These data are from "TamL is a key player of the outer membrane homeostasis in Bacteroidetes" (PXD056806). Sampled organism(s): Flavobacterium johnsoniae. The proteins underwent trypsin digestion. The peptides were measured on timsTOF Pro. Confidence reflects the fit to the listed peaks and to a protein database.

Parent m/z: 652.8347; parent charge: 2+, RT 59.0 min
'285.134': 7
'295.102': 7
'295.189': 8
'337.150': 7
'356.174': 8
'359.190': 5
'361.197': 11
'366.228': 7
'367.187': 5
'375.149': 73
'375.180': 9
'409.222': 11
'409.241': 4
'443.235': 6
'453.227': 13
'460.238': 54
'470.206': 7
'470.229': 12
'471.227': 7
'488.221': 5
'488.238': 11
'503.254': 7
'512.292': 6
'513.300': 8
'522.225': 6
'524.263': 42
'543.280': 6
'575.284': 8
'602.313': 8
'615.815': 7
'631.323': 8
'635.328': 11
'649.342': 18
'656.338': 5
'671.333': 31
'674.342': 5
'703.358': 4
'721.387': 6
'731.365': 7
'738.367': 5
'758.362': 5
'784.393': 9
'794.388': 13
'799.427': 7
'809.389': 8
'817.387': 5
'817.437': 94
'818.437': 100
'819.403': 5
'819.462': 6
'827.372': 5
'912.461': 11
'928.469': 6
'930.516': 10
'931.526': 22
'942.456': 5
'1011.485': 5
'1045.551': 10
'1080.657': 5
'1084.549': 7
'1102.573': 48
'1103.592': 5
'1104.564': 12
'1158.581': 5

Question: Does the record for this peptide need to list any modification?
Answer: Negative.

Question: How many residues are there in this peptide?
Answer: The peptide is 12 residues long.

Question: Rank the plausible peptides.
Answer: TTGDIPAHFAFK
Certainty: confident
Close rivals: none

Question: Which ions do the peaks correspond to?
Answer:
356.174	internal AHF
375.149	b4
409.222	y7^2
453.227	internal PAHF
460.238	a5
470.229	b5-H2O
488.238	b5
512.292	y4
524.263	internal PAHFA
543.280	y10-NH3^2
602.313	y11^2
649.342	y5
656.338	b7
671.333	internal PAHFAF
703.358	y6-NH3
817.437	y7
930.516	y8
1011.485	b10
1045.551	y9
1084.549	y10-H2O
1102.573	y10